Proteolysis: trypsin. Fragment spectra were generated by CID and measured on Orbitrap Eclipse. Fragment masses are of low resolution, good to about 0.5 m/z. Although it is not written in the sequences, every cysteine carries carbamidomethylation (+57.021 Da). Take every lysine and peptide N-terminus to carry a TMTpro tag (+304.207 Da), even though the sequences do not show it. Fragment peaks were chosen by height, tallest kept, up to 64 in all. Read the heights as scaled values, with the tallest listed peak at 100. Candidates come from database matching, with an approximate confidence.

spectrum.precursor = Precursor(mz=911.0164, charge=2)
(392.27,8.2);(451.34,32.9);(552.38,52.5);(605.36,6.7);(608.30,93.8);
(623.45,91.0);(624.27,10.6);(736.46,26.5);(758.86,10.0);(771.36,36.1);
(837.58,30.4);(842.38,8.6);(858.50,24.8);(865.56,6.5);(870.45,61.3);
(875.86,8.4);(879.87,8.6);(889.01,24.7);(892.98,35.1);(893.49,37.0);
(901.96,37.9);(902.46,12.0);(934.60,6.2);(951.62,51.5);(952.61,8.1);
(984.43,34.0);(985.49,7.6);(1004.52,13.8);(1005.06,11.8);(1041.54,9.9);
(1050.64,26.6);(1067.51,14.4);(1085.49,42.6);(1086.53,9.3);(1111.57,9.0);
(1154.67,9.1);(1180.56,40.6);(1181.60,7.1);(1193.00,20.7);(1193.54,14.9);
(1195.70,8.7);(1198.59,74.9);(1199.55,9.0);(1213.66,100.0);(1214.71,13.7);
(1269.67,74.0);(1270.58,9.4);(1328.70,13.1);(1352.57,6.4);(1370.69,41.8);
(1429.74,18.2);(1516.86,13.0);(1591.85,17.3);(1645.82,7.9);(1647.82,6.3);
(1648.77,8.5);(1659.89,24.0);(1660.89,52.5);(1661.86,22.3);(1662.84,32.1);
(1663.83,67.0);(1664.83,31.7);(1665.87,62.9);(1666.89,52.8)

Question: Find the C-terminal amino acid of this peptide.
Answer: K, lysine.

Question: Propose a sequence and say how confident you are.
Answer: STDYVNTIATK (prob. 99%)

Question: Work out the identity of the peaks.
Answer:
  392.27 b1
  451.34 y1
  552.38 y2
  605.36 y3-H2O
  608.30 b3
  623.45 y3
  624.27 y3+i
  736.46 y4
  771.36 b4
  837.58 y5
  870.45 b5
  901.96 parent-H2O²⁺
  934.60 y6-NH3
  951.62 y6
  952.61 y6+i
  984.43 b6
  985.49 b6+i
  1050.64 y7
  1067.51 b7-H2O
  1085.49 b7
  1086.53 b7+i
  1180.56 b8-H2O
  1195.70 y8-H2O
  1198.59 b8
  1199.55 b8+i
  1213.66 y8
  1214.71 y8+i
  1269.67 b9
  1270.58 b9+i
  1328.70 y9
  1352.57 b10-H2O
  1370.69 b10
  1429.74 y10